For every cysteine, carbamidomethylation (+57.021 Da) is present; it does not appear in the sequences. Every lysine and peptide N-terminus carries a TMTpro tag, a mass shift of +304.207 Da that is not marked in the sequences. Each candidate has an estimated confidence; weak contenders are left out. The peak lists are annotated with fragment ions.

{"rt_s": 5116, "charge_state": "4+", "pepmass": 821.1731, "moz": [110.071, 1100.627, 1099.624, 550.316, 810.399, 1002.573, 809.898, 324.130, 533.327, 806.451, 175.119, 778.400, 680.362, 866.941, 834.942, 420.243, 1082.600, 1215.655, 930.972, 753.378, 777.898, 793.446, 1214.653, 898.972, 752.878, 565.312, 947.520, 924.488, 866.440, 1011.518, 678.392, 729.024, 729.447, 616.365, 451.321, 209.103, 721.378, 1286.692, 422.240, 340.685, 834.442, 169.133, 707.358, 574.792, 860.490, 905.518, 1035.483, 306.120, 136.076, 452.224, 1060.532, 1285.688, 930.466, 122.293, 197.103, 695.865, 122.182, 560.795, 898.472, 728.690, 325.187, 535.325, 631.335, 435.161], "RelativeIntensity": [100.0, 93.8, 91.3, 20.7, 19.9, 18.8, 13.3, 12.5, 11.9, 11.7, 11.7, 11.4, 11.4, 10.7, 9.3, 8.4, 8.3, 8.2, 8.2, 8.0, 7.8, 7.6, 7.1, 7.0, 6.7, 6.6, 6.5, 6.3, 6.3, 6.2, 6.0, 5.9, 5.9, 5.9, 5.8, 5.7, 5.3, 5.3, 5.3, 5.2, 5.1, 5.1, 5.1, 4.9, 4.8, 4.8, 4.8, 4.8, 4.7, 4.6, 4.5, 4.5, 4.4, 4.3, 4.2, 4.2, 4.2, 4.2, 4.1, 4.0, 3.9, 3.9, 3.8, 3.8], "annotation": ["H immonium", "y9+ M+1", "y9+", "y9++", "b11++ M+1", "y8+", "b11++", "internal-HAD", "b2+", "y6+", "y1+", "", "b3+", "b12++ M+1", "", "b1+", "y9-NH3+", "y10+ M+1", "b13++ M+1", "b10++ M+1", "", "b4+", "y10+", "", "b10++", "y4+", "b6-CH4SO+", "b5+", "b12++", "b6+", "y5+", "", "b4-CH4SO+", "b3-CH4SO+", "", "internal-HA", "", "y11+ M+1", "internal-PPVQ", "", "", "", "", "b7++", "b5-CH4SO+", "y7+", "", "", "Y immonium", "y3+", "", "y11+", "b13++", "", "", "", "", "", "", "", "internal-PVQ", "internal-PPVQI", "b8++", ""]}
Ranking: {"DLM[Oxidation]LMSHLQDNIQHADPPVQILYNR": "secure"}
Mods: oxidation on M3 | Chemical formula: C137[13C]7H230N38[15N]2O43S2 | Mass error: -0.7 ppm | Intensity explained: 83% | Bonds covered: 22 of 24 | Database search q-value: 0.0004 | Measured neutral mass: 3280.663 Da

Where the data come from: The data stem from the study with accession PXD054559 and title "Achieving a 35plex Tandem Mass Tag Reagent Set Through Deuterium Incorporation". Biological source: Homo sapiens. Conditions of this sample: material: cells. Digest: trypsin. Fragmentation mode: HCD.